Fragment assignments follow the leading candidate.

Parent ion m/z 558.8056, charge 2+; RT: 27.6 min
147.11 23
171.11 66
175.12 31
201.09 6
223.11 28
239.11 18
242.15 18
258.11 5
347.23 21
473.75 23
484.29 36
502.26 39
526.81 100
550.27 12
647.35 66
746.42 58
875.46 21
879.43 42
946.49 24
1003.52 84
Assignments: 147.11 is y1 +K, 347.23 is y3 +SL, 484.29 is y4 +H, 647.35 is y5 +Y, 746.42 is y6 +V, 875.46 is y7 +E, 946.49 is y8 +A, 473.75 is y8^2, 1003.52 is y9 +G, 502.26 is y9^2, 171.11 is b2 +LG, 242.15 is b3 +A, 201.09 is AE internal, 258.11 is GAE internal
Best candidate: LGAEVYHSLK
Conf.: 99%
PTMs: none
Theoretical neutral mass: 1115.5975 Da
Error: -0.8 ppm
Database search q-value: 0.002
Observed mass: 1115.597 Da
Stretches of unproven order: S8-L9

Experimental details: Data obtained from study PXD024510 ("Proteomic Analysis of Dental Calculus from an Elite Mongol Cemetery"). Sample conditions: organism: Homo sapiens; material: dental calculus (archaeological); extract: SP3 protein extraction, trypsin digest. The proteins had been digested by trypsin. Instrument used: Q Exactive.